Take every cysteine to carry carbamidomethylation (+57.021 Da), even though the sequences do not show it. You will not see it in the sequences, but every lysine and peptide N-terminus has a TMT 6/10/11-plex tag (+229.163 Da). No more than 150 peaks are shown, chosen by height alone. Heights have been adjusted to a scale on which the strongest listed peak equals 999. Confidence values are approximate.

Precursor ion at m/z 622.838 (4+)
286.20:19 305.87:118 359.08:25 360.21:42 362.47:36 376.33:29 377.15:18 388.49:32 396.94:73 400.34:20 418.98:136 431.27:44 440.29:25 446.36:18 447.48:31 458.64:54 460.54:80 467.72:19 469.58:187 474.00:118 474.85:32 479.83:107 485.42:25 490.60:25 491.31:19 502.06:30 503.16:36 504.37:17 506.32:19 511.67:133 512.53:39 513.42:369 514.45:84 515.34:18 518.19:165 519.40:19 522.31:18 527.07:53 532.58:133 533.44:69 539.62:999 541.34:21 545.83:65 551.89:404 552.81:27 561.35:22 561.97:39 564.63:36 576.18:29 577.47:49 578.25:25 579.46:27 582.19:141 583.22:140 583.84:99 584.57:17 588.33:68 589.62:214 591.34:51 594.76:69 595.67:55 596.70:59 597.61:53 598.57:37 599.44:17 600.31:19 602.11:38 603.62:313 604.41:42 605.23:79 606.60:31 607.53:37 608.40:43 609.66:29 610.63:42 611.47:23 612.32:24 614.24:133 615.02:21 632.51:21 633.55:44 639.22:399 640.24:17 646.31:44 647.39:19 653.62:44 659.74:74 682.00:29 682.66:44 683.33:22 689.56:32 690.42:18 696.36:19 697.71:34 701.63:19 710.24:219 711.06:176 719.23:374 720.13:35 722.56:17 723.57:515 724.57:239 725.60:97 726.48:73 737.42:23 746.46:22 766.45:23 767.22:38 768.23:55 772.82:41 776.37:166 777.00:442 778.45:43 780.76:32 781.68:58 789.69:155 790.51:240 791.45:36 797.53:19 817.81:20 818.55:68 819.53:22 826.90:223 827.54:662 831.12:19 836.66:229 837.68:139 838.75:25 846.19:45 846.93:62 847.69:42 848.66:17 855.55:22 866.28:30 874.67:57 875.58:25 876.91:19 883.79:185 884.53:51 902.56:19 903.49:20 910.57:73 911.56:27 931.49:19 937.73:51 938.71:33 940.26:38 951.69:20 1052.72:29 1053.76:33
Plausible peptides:
  LGLPLLTDCAQPSRPHGSPSR	99%
PTMs: only the fixed ones
Elemental formula: C104[13C]4H179N32[15N]O32S
Calculated mass: 2487.3219 Da
Matched intensity: 47%
Bond coverage: 11 of 20
Taxon: Homo sapiens
Observed mass: 2487.323 Da
Fragment annotation:
737.42 → y7
539.62 → y10++ +PSR
603.62 → y11++ +Q
639.22 → y12++ +A
719.23 → y13++ +C
479.83 → y13+++
776.37 → y14++ +D
518.19 → y14+++
826.90 → y15++ +T
551.89 → y15+++
883.79 → y16++ +L
589.62 → y16+++
400.34 → b2 +LG
513.42 → b3 +L
305.87 → b4++ +P
723.57 → b5 +L
836.66 → b6 +L
418.98 → b6++
937.73 → b7 +T
469.58 → b7++
1052.72 → b8 +D
789.69 → b13-H2O++
514.45 → b3 13C
724.57 → b5 13C
837.68 → b6 13C
938.71 → b7 13C

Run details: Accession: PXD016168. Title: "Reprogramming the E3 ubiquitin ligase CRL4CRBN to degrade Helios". The origin of the sample is Homo sapiens. The peptides come from proteins digested with trypsin. Precursors were fragmented using CID; instrument: Orbitrap Fusion Lumos. Fragment m/z values are accurate only to about 0.5.